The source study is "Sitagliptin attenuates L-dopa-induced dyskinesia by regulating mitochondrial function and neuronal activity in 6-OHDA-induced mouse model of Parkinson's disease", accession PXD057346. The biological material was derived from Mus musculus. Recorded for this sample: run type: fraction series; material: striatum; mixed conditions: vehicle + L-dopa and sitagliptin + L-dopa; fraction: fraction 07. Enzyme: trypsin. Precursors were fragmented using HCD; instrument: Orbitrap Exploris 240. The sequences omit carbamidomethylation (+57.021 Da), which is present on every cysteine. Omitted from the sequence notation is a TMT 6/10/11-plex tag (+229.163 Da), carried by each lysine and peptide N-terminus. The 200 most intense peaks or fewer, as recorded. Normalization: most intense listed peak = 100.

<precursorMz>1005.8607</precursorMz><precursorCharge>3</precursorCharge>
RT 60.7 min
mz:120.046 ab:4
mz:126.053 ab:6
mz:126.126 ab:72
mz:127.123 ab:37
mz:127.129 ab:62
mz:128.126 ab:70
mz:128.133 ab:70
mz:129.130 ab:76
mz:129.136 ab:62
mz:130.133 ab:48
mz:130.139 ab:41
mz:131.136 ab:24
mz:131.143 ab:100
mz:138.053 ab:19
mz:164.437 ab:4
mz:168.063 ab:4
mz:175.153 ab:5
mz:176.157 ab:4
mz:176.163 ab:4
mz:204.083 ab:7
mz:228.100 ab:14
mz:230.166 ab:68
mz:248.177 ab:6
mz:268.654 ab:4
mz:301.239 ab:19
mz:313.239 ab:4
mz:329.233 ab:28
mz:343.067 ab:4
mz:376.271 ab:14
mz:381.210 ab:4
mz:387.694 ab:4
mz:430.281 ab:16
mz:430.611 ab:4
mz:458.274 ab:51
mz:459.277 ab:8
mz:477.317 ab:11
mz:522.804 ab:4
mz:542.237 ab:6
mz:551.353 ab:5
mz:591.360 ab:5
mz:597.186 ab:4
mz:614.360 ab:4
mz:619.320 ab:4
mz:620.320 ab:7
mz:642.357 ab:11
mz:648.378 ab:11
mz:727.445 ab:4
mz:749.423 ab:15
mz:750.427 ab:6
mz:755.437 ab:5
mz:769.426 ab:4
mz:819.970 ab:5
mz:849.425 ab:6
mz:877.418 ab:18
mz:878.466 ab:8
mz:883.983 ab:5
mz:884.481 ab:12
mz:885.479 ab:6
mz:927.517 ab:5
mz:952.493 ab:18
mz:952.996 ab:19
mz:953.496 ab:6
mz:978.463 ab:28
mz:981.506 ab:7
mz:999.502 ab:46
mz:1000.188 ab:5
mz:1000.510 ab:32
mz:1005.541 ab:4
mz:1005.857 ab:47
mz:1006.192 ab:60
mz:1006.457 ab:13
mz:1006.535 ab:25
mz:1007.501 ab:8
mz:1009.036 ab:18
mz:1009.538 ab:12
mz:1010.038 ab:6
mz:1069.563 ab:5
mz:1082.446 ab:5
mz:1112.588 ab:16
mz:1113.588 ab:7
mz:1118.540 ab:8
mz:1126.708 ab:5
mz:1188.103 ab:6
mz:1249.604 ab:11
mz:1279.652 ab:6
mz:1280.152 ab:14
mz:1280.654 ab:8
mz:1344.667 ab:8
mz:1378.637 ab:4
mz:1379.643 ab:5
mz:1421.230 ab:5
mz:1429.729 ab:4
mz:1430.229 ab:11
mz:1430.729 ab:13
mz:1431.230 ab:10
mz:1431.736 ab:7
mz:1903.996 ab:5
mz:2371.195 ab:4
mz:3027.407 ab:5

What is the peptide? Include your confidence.
VEPSLEDLPAKENQEETGNTK
Confidence: 99%

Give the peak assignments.
reporter ion: 126.13
reporter ion: 127.12
reporter ion: 127.13
reporter ion: 128.13
reporter ion: 128.13
reporter ion: 129.13
reporter ion: 129.14
reporter ion: 130.13
reporter ion: 130.14
reporter ion: 131.14
reporter ion: 131.14
tag ion: 230.17
a1+: 301.24
b1+: 329.23
y1+: 376.27
a2+: 430.28
b2+: 458.27
b2+ M+1: 459.28
y2+: 477.32
int(PSLED): 542.24
y3+: 591.36
a4+: 614.36
b4+: 642.36
y4+: 648.38
a5+: 727.45
y5+: 749.42
y5+ M+1: 750.43
b5+: 755.44
int(PAKEN): 769.43
y6+: 878.47
b12++: 883.98
b6+: 884.48
b6+ M+1: 885.48
y13++: 952.49
y13++ M+1: 953.00
y13++ M+2: 953.50
b7+: 999.50
precursor-NH3+++: 1000.19
b7+ M+1: 1000.51
precursor+++: 1005.86
precursor+++ M+1: 1006.19
precursor+++ M+2: 1006.54
y7+: 1007.50
y14++: 1009.04
y14++ M+1: 1009.54
y14++ M+2: 1010.04
b15++: 1069.56
b8+: 1112.59
b8+ M+1: 1113.59
y8-NH3+: 1118.54
y9+: 1249.60
y19++: 1279.65
y19++ M+1: 1280.15
y19++ M+2: 1280.65
y10+: 1378.64
y10+ M+1: 1379.64
y13+: 1904.00

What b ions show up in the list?
b1, b2, b4, b5, b6, b7, b8, b12 and b15.

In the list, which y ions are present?
y1, y2, y3, y4, y5, y6, y7, y9, y10, y13, y14 and y19.

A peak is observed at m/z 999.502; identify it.
The peak at m/z 999.502 is the ion b7+, which here means the first 7 residues (VEPSLED), charge 1+.